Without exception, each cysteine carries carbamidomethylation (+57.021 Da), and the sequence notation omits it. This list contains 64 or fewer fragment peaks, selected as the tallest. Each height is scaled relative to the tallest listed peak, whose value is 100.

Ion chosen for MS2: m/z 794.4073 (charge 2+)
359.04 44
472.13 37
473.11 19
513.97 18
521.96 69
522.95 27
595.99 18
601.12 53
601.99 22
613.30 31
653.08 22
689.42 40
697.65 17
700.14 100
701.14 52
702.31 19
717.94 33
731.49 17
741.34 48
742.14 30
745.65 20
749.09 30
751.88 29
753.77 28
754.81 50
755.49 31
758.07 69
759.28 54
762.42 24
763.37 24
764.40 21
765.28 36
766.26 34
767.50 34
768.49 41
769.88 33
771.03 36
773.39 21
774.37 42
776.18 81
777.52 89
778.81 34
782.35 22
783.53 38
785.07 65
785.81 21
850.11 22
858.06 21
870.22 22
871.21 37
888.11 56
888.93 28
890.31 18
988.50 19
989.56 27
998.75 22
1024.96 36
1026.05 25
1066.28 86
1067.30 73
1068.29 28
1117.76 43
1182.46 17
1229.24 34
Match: TM(ox)SADPVAVVELPSR (90%)
Mods: oxidation on M2 | Elemental formula: C67H114N18O24S | Monoisotopic mass: 1586.7974 Da | Error: +1.7 ppm | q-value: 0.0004 | Residues the ladder does not order: T1-D5, P6-V9, P13-R15
Fragment matches:
y3: 359.04
y4: 472.13
b5: 521.96
b5 isotope: 522.95
y5: 601.12
y5 isotope: 601.99
y6: 700.14
y6 isotope: 701.14
precursor-H2O^2+: 785.07
y8 or b9-H2O: 870.22
b9: 888.11
b9 isotope: 888.93
y10: 1066.28
y10 isotope: 1067.30

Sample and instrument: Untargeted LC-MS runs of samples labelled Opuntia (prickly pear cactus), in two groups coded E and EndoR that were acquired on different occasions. Proteolysis was carried out with trypsin. Which fragmentation method? CID. MS2 resolution: low (0.5 m/z tolerance).